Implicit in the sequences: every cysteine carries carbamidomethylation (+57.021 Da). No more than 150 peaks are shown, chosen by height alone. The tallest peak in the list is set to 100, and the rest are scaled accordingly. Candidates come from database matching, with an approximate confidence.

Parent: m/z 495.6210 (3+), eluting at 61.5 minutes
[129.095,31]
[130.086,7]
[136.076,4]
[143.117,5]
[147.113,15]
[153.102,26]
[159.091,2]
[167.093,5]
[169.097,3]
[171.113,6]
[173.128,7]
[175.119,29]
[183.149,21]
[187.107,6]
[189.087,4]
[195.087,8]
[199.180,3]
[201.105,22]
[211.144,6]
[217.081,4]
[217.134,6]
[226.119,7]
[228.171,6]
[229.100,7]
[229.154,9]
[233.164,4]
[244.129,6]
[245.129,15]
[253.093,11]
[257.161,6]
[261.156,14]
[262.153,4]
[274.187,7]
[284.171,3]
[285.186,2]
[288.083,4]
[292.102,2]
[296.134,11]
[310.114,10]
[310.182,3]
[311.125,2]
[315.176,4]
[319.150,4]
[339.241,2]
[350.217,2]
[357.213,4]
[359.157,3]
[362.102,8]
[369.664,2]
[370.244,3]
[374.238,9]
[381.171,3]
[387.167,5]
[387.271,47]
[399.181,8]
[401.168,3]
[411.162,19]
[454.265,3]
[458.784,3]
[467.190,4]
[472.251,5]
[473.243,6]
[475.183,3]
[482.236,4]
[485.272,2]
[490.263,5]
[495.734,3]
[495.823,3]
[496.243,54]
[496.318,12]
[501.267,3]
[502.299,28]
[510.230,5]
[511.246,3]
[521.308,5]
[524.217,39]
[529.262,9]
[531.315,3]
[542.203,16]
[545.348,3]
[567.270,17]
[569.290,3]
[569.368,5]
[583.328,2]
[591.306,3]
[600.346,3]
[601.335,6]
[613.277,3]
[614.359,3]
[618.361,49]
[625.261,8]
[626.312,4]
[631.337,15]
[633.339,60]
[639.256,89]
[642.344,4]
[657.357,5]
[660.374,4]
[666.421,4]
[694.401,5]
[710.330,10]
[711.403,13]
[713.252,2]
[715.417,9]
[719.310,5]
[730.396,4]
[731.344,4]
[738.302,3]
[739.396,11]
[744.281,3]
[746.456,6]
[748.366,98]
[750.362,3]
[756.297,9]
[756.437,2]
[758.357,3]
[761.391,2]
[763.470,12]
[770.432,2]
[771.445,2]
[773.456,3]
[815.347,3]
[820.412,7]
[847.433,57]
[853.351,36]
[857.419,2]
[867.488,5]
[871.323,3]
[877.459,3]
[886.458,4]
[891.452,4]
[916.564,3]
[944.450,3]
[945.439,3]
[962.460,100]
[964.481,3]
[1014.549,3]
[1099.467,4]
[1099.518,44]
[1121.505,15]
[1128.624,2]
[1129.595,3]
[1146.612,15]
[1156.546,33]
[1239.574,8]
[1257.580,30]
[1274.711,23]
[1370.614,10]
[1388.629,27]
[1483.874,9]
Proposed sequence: PLKDDGLKPFLNK
Confidence: 0.90
Formula: C69H113N17O19 | Theoretical neutral mass: 1483.8399 Da | Precursor mass error: +0.9 ppm | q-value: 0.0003 | From protein: Fatty acid-binding protein, muscle (g.19234, A0A1B6FBH7) | Location: 28-40 | Peptide ends: one end was not made by the enzyme
Peak assignments: 130.086: y1-NH3, 147.113: y1, 183.149: a2, 211.144: b2, 244.129: y2-NH3, 261.156: y2, 339.241: b3, 357.213: y3-NH3, 374.238: y3, 454.265: b4, 458.784: y8(2+), 521.308: y4, 569.290: b5, 601.335: y5-NH3, 618.361: y5, 626.312: b6, 694.401: y12(2+), 711.403: a7, 739.396: b7, 746.456: y6, 867.488: b8, 916.564: y8, 1129.595: y10-NH3, 1146.612: y10, 1274.711: y11

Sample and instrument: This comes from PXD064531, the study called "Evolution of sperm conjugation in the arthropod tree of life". Sample conditions: organism: Cuerna striata; material: spermatostyles (pooled from several males); extract: SDS-PAGE gel slice, in-gel tryptic digest; fraction: gel slice 4. The protein sample was treated with trypsin for digestion. Mass spectrometer used: Orbitrap Fusion Lumos.